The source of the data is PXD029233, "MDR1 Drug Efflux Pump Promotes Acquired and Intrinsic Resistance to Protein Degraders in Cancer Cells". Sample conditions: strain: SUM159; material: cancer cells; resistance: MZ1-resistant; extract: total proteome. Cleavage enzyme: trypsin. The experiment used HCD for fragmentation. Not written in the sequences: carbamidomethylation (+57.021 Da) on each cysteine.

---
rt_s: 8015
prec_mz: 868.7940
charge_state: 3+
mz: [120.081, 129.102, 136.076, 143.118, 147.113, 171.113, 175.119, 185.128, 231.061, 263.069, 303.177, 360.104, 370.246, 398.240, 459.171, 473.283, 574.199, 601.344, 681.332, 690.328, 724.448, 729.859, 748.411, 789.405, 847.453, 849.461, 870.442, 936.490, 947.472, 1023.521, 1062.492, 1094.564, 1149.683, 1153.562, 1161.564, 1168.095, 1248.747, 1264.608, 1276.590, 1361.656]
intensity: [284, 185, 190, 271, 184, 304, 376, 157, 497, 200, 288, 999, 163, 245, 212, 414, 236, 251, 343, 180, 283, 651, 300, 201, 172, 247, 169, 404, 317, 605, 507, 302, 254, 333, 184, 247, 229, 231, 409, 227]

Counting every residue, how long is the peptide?
26 residues in total.

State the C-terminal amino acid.
Arginine, i.e. R.

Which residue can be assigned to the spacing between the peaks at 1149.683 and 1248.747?
The residue matching the gap of 99.064 is valine (V), residue mass 99.068.

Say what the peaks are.
y1 +R	175.119
y2 +Q	303.177
y4 +GI	473.283
y5 +Q	601.344
y6 +F	748.411
y7 +T	849.461
y8 +S	936.490
y9 +S	1023.521
y10 +A	1094.564
y23²⁺	1168.095
b2 +GL	171.113
b5 +VGA	398.240
b8 +VAR	724.448
b13	1149.683
b14 +V	1248.747
a2	143.118
a5	370.246
p-CH4SO³⁺	847.453
int. DM(+15.99)	263.069
immonium F	120.081

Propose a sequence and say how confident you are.
GLVGAVARPTGGIVDM(+15.99)ASSTFQGIQR (99%)

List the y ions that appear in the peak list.
y1, y2, y4, y5, y6, y7, y8, y9, y10 and y23.

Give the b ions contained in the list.
b2, b5, b8, b13 and b14.